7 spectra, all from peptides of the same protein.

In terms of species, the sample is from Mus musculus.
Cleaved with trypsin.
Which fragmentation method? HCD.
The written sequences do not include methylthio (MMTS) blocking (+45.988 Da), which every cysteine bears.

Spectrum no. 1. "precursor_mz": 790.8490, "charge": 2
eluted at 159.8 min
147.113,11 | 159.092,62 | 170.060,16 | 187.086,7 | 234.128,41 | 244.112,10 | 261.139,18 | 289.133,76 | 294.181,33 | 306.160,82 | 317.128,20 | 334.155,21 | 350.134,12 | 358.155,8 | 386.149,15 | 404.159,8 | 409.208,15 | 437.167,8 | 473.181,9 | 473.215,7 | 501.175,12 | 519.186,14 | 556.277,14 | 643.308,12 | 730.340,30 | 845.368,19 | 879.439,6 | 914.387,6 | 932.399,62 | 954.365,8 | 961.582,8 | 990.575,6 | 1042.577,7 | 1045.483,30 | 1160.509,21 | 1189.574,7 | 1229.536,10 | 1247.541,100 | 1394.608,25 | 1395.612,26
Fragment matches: 147.113 y(1), 159.092 immonium W, 294.181 y(2), 306.160 a(2), 334.155 b(2), 350.134 internal-FSD, 409.208 y(3), 437.167 internal-DSSF, 556.277 y(4), 643.308 y(5), 730.340 y(6), 845.368 y(7), 914.387 y(8)-H2O, 932.399 y(8), 1045.483 y(9), 1160.509 y(10), 1229.536 y(11)-H2O, 1247.541 y(11), 1394.608 y(12), 1395.612 y(12) isotope
Proposed sequence: WFSDLSDSSFDFK - 0.99

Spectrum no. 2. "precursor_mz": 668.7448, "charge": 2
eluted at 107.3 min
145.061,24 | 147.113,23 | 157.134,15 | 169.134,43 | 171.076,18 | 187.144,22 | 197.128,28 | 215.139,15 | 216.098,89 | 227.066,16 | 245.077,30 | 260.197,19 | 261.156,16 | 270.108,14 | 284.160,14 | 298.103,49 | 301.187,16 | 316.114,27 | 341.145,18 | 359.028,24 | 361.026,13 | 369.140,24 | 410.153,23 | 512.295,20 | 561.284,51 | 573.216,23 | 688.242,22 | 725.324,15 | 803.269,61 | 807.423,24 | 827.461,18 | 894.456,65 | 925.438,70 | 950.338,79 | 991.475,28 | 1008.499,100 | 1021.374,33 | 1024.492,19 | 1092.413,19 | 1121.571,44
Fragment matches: 147.113 y(1), 227.066 b(2)-H2O, 245.077 b(2), 261.156 y(2), 298.103 b(3)-H2O, 316.114 b(3), 369.140 b(4)-H2O, 410.153 y(3), 573.216 y(4), 688.242 y(5), 803.269 y(6), 950.338 y(7), 1021.374 y(8), 1092.413 y(9)
Proposed sequence: EDAAFDDYCNK - 0.99

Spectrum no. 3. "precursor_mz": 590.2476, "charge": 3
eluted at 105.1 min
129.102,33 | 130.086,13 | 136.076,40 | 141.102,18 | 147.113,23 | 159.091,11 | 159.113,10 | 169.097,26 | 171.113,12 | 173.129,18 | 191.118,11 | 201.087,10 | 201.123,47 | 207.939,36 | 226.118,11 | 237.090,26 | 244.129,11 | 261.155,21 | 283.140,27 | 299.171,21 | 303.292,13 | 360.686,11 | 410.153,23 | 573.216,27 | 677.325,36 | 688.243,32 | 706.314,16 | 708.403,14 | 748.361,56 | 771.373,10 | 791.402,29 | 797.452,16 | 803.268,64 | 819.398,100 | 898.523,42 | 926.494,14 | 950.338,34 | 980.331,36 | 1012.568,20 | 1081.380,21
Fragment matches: 129.102 y(1)-H2O, 130.086 y(1)-NH3, 136.076 immonium Y, 147.113 y(1), 244.129 y(2)-NH3, 261.155 y(2), 410.153 y(3), 573.216 y(4), 677.325 b(5), 688.243 y(5), 748.361 b(6), 791.402 a(7), 803.268 y(6), 819.398 b(7), 950.338 y(7)
Proposed sequence: LYREDAAFDDYCNK - 0.99

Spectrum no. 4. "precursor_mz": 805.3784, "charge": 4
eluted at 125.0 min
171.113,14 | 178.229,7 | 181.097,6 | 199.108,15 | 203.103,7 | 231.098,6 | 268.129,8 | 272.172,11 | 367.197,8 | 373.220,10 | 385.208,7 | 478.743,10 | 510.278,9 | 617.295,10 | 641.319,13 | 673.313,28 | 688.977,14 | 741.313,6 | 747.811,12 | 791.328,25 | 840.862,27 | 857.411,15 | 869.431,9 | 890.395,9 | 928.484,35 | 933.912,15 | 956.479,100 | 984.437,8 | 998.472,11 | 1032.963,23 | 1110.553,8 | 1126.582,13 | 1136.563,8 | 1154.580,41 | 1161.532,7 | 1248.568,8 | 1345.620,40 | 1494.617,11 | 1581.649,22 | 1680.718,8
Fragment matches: 171.113 internal-PT-CO, 181.097 internal-PT-H2O, 199.108 internal-PT, 203.103 a(2), 231.098 b(2), 272.172 y(2), 373.220 y(3), 385.208 internal-PTSV, 478.743 b(9)^2+, 510.278 y(4), 641.319 y(5), 673.313 y(11)^2+, 688.977 y(18)^3+, 747.811 y(12)^2+, 791.328 y(13)^2+, 840.862 y(14)^2+, 857.411 b(8), 869.431 y(7), 890.395 y(15)^2+, 928.484 a(9), 933.912 y(16)^2+, 956.479 b(9), 984.437 y(17)^2+, 998.472 y(8), 1032.963 y(18)^2+, 1126.582 a(11), 1136.563 b(11)-H2O, 1154.580 b(11), 1161.532 y(9), 1248.568 y(10), 1345.620 y(11), 1494.617 y(12), 1581.649 y(13), 1680.718 y(14)
Proposed sequence: TEQSRPTGVPTPTSVVSCPSYEEVMHTPR - 0.99

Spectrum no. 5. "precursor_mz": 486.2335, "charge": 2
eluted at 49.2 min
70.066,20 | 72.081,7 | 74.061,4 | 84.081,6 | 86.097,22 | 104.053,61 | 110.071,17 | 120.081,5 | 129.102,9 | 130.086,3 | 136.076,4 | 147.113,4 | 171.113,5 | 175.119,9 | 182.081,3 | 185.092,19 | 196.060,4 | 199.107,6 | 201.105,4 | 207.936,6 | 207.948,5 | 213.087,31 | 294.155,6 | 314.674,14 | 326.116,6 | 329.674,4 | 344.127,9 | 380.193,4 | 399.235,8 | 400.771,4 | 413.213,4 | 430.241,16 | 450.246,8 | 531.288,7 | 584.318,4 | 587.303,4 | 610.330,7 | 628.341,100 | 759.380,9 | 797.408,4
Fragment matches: 70.066 immonium P, 74.061 immonium T, 104.053 immonium M, 171.113 internal-PT-CO, 175.119 y(1), 185.092 a(2), 199.107 internal-PT, 213.087 b(2), 314.674 y(6)^2+, 326.116 b(3)-H2O, 344.127 b(3), 380.193 y(7)^2+, 413.213 y(4)-NH3, 430.241 y(4), 531.288 y(5), 610.330 y(6)-H2O, 628.341 y(6), 759.380 y(7)
Proposed sequence: DPMPTPASR - 0.99

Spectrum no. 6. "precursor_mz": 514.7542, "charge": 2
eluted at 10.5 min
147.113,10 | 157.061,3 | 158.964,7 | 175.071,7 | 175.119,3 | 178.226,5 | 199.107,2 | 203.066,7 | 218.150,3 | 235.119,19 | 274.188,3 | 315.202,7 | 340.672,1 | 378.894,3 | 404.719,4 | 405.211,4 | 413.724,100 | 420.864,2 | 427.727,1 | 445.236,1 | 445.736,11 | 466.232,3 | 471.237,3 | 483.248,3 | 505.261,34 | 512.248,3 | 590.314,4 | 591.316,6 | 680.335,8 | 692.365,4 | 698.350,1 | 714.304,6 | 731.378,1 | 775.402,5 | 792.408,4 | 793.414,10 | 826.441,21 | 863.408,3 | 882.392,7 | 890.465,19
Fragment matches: 147.113 y(1), 175.071 a(2), 203.066 b(2), 218.150 y(2), 315.202 y(3), 404.719 y(7)-H2O^2+, 405.211 y(7)-NH3^2+, 413.724 y(7)^2+, 471.237 y(8)^2+, 512.248 internal-PERE, 680.335 internal-PEREPA, 714.304 b(6), 826.441 y(7), 882.392 b(8)
Proposed sequence: SDPEREPAK - 0.99

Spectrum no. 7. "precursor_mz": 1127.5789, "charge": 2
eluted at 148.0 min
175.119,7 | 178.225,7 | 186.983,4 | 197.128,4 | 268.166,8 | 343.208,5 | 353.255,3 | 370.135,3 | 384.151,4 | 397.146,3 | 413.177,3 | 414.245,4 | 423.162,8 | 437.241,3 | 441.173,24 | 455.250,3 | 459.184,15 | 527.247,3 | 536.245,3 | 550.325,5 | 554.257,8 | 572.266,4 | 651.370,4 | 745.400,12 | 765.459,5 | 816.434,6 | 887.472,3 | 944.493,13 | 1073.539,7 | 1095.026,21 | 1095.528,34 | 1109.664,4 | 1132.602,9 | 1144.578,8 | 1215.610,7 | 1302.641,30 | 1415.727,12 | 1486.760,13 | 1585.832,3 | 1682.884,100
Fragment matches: 175.119 y(1), 197.128 internal-PV, 268.166 internal-PVA, 343.208 y(3), 370.135 b(5)-H2O, 414.245 y(4), 441.173 b(6)-H2O, 459.184 b(6), 554.257 b(7)-H2O, 572.266 b(7), 745.400 y(7), 816.434 y(8), 887.472 y(9), 944.493 y(10), 1073.539 y(11), 1144.578 y(12), 1215.610 y(13), 1302.641 y(14), 1415.727 y(15), 1486.760 y(16), 1585.832 y(17), 1682.884 y(18)
Proposed sequence: DGGTGAIPVAISAAEGAAPYAAPAR - 0.99

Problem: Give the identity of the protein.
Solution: Ankyrin repeat domain-containing protein 11 (Ankrd11, E9Q4F7).